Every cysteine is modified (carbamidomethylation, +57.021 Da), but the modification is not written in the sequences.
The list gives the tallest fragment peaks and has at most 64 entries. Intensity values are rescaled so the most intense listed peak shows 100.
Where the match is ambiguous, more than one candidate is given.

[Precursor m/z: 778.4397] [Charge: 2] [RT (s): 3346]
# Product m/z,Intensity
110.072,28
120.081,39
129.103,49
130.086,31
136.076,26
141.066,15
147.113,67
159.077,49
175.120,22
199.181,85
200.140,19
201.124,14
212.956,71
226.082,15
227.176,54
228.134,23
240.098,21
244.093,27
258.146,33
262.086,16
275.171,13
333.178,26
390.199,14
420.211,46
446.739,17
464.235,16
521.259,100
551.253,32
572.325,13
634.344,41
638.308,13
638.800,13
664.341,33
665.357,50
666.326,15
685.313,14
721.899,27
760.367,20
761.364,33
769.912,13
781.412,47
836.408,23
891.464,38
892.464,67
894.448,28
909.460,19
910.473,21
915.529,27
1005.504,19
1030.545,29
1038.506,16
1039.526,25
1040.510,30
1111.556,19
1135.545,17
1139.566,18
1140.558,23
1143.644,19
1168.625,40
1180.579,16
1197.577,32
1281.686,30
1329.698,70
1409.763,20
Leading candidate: ILADIDIREEIQK (prob. 99%)
Mods: none | Chemical formula: C68H118N18O23 | Calculated mass: 1554.8617 Da | Share of listed intensity explained: 31% | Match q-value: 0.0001 | Measured neutral mass: 1554.865 Da
Interpreted peaks: y1-H2O 129.103 | y1-NH3 130.086 | y1 147.113 | a2 199.181 | b2 227.176 | y2-NH3 258.146 | y2 275.171 | y9++ 572.325 | y11++ 665.357 | y12++ 721.899 | y7 915.529 | y9 1143.644 | b10 1168.625 | y11 1329.698 | b12 1409.763

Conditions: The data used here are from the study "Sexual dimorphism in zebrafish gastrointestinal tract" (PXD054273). Sample species: Danio rerio. Label-free proteomics of the zebrafish gastrointestinal tract to identify proteins underlying sexual dimorphism in digestion, absorption and drug metabolism. Conditions of this sample: material: gastrointestinal tract. Proteins were cut into peptides with trypsin. Which instrument and fragmentation? Q Exactive HF and HCD.